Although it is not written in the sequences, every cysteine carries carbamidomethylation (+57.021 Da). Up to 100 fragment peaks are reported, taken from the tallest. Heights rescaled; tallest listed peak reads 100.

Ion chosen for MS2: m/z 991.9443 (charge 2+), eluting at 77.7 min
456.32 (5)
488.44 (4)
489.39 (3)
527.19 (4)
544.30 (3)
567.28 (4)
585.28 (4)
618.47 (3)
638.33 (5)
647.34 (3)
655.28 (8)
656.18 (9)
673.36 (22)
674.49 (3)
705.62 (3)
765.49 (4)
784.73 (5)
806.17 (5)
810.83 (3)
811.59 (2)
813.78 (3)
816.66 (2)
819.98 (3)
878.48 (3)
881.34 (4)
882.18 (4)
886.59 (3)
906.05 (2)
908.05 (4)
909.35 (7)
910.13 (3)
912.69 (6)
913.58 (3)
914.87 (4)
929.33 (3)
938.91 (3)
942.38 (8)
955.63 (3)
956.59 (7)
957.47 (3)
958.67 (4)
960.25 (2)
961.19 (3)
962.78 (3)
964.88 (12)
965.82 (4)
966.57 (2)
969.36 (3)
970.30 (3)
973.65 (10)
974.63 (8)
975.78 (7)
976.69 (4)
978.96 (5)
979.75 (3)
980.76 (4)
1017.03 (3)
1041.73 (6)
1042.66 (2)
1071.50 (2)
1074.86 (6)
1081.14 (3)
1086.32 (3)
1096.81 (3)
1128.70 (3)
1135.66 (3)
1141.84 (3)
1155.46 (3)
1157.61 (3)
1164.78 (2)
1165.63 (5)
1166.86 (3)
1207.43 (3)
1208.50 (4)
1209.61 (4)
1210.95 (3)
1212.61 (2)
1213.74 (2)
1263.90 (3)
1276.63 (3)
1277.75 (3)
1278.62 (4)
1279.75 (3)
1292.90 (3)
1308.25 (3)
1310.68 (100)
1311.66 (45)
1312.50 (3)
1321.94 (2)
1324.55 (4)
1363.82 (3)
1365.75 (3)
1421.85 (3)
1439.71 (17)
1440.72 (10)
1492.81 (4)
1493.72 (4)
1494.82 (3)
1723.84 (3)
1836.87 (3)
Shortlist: {"GDGDAQEPGDEFFNMLIK": 0.99}
Formula: C86H127N21O31S
Calculated mass: 1981.8728 Da
Error: +0.7 ppm
Intensity explained: 48%
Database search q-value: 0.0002
Protein: G-protein-signaling modulator 1 (Gpsm1, Q6IR34)
Position in protein: 586-603
Taxon: Mus musculus
Identified fragments: 618.47 (y5), 765.49 (y6), 912.69 (y7), 1041.73 (y8), 1213.74 (y10), 1310.68 (y11), 1439.71 (y12), 544.30 (b6), 673.36 (b7), 942.38 (b10), 1071.50 (b11), 1723.84 (b16), 1836.87 (b17), 527.19 (b6-NH3), 655.28 (b7-H2O), 656.18 (y11^2 or b7-NH3), 674.49 (b7 iso1), 913.58 (y7 iso1), 1042.66 (y8 iso1), 1311.66 (y11 iso1), 1440.72 (y12 iso1)

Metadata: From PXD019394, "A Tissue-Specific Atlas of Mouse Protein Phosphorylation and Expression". Species sampled: Mus musculus. Sample details: run type: fraction series; material: brain; extract: whole proteome, in-gel tryptic digest; fraction: 6. Proteolysis was carried out with trypsin. Which instrument and fragmentation? LTQ Orbitrap and CID. Fragment m/z values are accurate only to about 0.5.